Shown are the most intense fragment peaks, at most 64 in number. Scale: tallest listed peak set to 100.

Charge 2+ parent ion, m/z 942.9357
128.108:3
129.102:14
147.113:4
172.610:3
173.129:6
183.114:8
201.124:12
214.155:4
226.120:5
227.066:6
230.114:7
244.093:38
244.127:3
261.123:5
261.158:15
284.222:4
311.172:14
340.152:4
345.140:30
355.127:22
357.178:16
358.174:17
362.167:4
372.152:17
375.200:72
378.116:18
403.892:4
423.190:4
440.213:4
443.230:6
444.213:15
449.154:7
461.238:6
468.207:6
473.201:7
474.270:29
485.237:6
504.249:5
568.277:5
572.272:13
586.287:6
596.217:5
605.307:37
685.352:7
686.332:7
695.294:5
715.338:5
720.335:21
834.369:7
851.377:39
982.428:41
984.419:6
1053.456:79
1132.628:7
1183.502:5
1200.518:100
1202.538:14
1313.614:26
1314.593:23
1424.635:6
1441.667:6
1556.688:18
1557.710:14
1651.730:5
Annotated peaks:
  147.113 y1+
  261.158 y2+
  375.200 y3+
  474.270 y4+
  605.307 y5+
  720.335 y6+
  851.377 y7+
  982.428 y8+
  1053.456 y9+
  1200.518 y10+
  1313.614 y11+
  1441.667 y12+
  1556.688 y13+
  201.124 b2+
  444.213 b4+
  572.272 b5+
  685.352 b6+
  129.102 y1-H2O+
  244.127 y2-NH3+
  358.174 y3-NH3+
  1183.502 y10-NH3+
  1424.635 y12-NH3+
  834.369 y14-NH3++
  183.114 b2-H2O+
  311.172 b3-H2O+
  173.129 a2+
  230.114 int(TQ)
  244.093 int(QD)
  345.140 int(TQD)
  357.178 int(DQL)
  372.152 int(QDQ)
  378.116 int(MMD)
  449.154 int(AMMD)
  473.201 int(TQDQ)
  485.237 int(QDQL)
  504.249 int(DQLF)
Proposed sequence: VTQDQLFAMMDMVNNK
Confidence in the match: confident, 99%
Next best: nothing close
Elemental formula: C79H129N21O26S3
Mass error: -0.6 ppm
Explained intensity: 80%
Bond coverage: 14 of 15
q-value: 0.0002
Taxon: Trichoplusia ni
Neutral mass: 1883.857 Da
Residues whose order the peaks leave open: V1-T2

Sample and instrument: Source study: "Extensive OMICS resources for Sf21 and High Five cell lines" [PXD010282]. The study covers Spodoptera frugiperda and Trichoplusia ni. The sample: strain: High Five; material: cells; extract: tryptic peptides, high pH reversed-phase prefractionated; method: MaxQuant Andromeda peak list, HCD FTMS. The digest was prepared with trypsin. Fragments with a clear isotope pattern were recalculated as singly charged ions.